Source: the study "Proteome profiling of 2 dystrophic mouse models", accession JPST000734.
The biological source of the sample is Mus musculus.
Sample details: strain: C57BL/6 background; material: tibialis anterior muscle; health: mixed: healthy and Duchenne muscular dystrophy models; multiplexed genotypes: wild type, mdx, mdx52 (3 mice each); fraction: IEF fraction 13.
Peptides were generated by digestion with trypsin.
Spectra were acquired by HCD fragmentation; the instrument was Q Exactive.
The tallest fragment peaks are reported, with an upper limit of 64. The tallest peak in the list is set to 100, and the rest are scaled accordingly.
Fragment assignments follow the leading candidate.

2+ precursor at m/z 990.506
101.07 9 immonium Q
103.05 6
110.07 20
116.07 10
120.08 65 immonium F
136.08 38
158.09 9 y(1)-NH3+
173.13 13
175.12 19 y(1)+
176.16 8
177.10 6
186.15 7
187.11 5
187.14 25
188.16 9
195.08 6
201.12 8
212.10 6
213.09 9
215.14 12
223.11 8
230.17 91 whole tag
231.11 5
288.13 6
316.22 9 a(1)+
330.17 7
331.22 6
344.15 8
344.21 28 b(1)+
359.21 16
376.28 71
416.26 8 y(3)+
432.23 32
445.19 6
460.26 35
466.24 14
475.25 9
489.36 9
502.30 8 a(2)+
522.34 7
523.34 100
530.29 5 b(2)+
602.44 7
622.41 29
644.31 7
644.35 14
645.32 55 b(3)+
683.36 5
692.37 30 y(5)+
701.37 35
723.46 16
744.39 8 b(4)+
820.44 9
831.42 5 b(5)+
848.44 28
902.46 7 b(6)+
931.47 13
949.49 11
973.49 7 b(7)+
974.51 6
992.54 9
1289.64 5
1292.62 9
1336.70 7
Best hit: [TMT6plex]-NWDVSAALSDFEQLR (confidence 99%)
Chemical formula: C85[13C]4H135N22[15N]O28 | Share of listed intensity explained: 33% | Cleavages seen: 10 of 14 | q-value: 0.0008 | Taxon: Mus musculus | Neutral mass: 1978.997 Da